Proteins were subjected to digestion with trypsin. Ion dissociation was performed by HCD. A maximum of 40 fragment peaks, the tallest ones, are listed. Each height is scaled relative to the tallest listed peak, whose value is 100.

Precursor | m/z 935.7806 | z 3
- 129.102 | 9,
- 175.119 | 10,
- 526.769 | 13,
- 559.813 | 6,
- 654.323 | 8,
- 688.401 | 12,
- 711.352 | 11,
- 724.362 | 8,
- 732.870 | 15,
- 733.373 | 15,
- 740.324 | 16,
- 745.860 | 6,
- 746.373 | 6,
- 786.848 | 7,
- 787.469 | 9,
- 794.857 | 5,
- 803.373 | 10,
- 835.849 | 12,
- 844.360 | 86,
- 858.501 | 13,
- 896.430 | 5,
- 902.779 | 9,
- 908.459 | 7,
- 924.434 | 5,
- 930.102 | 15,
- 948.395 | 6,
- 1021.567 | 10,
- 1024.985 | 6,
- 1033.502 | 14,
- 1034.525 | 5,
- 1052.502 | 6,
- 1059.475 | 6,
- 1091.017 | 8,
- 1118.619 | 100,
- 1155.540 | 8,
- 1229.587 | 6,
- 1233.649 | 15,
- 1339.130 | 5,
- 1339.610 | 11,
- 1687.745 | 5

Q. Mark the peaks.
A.
1118.619	y10
844.360	b14++
740.324	b6
930.102	precursor-NH3+++
1233.649	y11
1033.502	y18++
526.769	b8++
858.501	y8
835.849	b14-NH3++
688.401	y6
711.352	b12++
1021.567	y9
175.119	y1
787.469	y7
654.323	b11++
1155.540	y20++
1091.017	y19++
786.848	b13++
559.813	y10++
1024.985	y18-NH3++
1059.475	b18++
896.430	b7
1034.525	b8-H2O
1339.130	y23++

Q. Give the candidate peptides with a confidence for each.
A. KGYFEDRRPSANC(triox)DPYAVTEAIVR
Confidence: fairly confident